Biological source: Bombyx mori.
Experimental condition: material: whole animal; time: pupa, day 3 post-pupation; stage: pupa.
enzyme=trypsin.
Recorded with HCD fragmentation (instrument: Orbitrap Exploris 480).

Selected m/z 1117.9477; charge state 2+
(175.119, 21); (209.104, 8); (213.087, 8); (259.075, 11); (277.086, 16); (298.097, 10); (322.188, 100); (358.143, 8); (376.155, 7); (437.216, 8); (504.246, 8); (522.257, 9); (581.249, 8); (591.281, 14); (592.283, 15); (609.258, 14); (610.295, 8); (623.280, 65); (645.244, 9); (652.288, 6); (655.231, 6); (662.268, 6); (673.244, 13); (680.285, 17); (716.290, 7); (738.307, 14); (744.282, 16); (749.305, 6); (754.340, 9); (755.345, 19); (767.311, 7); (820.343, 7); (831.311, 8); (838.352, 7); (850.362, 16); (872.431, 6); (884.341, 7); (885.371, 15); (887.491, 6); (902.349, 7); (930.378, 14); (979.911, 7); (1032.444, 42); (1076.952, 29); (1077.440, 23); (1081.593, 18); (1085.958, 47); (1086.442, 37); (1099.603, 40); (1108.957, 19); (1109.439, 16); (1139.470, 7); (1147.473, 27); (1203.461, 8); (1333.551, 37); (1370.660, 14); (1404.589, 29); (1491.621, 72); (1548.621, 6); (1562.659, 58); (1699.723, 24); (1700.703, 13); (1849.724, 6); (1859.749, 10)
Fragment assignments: 175.119 = y1, 322.188 = y2, 437.216 = y3, 623.280 = y5, 738.307 = y6, 885.371 = y7, 1032.444 = y8, 1147.473 = y9, 1333.551 = y10, 1404.589 = y11, 1491.621 = y12, 1562.659 = y13, 1699.723 = y14, 850.362 = y14++, 1859.749 = y15, 930.378 = y15++, 979.911 = y16++, 277.086 = b2, 376.155 = b3, 673.244 = b5, 744.282 = b6, 831.311 = b7, 902.349 = b8, 1203.461 = b10, 749.305 = b12++, 213.087 = b2-CH4SO, 259.075 = b2-H2O, 358.143 = b3-H2O, 655.231 = b5-H2O, 680.285 = b6-CH4SO, 767.311 = b7-CH4SO, 838.352 = b8-CH4SO, 884.341 = b8-H2O, 1548.621 = b13-CH4SO, 1849.724 = b16-CH4SO, 716.290 = a6, 1085.958 = parent-CH4SO++, 1109.439 = parent-NH3++, 209.104 = int HA, 298.097 = int C(cam)H
Best match: EM(ox)VC(cam)HASAWDFFDGEDFR 99%
Elemental formula: C98H131N25O32S2; Theoretical neutral mass: 2233.8833 Da; Precursor mass error: -1.1 ppm; Bond coverage: 15 of 17; From protein: Angiotensin-converting enzyme (B9X255); Protein positions: 343-360; Protein's organism: Bombyx mori; Neutral mass: 2233.881 Da; Residues whose order the peaks leave open: E1-M2, G14-E15